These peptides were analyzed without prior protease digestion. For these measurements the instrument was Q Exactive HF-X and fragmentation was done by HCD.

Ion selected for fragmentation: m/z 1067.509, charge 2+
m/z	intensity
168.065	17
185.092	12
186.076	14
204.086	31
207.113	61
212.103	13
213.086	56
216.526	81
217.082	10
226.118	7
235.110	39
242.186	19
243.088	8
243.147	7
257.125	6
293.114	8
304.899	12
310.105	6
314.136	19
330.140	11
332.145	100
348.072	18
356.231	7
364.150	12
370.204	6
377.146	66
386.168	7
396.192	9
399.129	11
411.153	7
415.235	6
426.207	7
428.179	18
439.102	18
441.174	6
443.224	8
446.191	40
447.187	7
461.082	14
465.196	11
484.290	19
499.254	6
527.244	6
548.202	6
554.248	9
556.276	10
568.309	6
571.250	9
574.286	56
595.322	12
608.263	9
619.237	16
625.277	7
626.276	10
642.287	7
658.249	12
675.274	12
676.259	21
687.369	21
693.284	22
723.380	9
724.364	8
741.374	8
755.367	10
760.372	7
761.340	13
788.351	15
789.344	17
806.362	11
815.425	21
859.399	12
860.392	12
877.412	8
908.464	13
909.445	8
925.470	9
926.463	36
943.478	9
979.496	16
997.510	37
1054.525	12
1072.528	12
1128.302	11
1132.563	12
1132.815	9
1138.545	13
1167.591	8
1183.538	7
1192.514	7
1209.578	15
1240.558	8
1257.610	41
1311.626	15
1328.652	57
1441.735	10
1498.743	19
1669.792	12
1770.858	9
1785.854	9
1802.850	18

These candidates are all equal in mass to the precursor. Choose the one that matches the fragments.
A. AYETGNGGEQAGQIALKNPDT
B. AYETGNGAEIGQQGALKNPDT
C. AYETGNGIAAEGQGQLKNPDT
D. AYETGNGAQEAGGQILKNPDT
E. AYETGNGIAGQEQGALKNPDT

E
Matching b and y ions: 13 for A, 15 for B, 18 for C, 13 for D and 20 for E.

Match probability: 0.99
Marked peaks:
m/z 185.09: internal PD-CO
m/z 207.11: a(2)
m/z 212.10: internal NP
m/z 213.09: internal PD
m/z 217.08: y(2)-H2O
m/z 235.11: b(2)
m/z 242.19: internal LK
m/z 243.15: internal KN
m/z 257.13: internal AGQ
m/z 293.11: internal YE
m/z 314.14: y(3)-H2O
m/z 330.14: internal TGNG
m/z 332.15: y(3)
m/z 356.23: internal LKN
m/z 364.15: b(3)
m/z 386.17: internal QEQ
m/z 428.18: y(4)-H2O
m/z 446.19: y(4)
m/z 447.19: b(4)-H2O
m/z 465.20: b(4)
m/z 556.28: y(5)-H2O
m/z 574.29: y(5)
m/z 619.24: b(6)-NH3
m/z 675.27: b(7)-H2O
m/z 676.26: b(7)-NH3
m/z 687.37: y(6)
m/z 693.28: b(7)
m/z 741.37: y(7)-NH3
m/z 788.35: b(8)-H2O
m/z 789.34: b(8)-NH3
m/z 806.36: b(8)
m/z 815.43: y(8)
m/z 859.40: b(9)-H2O
m/z 860.39: b(9)-NH3
m/z 877.41: b(9)
m/z 925.47: y(9)-H2O
m/z 926.46: y(9)-NH3
m/z 943.48: y(9)
m/z 1054.53: y(10)-H2O
m/z 1072.53: y(10)
m/z 1183.54: y(11)-NH3
m/z 1240.56: y(12)-NH3
m/z 1257.61: y(12)
m/z 1311.63: y(13)-NH3
m/z 1328.65: y(13)
m/z 1441.74: y(14)
m/z 1498.74: y(15)
m/z 1669.79: y(17)
m/z 1770.86: y(18)
m/z 1785.85: b(18)-NH3
m/z 1802.85: b(18)